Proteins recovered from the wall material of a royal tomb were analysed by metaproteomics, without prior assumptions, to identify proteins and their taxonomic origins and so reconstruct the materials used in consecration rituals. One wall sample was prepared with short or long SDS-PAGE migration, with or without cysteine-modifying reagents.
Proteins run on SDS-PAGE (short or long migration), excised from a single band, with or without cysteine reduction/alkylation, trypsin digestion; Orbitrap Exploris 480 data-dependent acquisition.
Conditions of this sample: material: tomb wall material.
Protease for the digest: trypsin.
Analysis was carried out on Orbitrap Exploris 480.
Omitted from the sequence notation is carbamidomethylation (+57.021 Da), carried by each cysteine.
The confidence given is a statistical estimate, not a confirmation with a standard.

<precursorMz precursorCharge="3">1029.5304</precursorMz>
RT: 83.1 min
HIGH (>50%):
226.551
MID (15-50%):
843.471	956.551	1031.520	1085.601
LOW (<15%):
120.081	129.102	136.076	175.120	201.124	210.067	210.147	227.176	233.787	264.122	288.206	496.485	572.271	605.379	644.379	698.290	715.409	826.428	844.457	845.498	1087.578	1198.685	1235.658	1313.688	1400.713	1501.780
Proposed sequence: ILIHQPYTEGTFGQTSDIEIQANEILR, probability 0.99
PTMs: none
Calculated monoisotopic mass: 3085.5720 Da
Explained intensity: 46%
Bonds covered: 13 of 26
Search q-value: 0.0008
Annotation:
120.081  imm(F)
136.076  imm(Y)
175.120  y1
227.176  b2
288.206  y2
605.379  b5
644.379  y5
715.409  y6
826.428  y7-17
843.471  y7
956.551  y8
1085.601  y9
1198.685  y10
1235.658  b11-18
1313.688  y11
1400.713  b12
1501.780  y13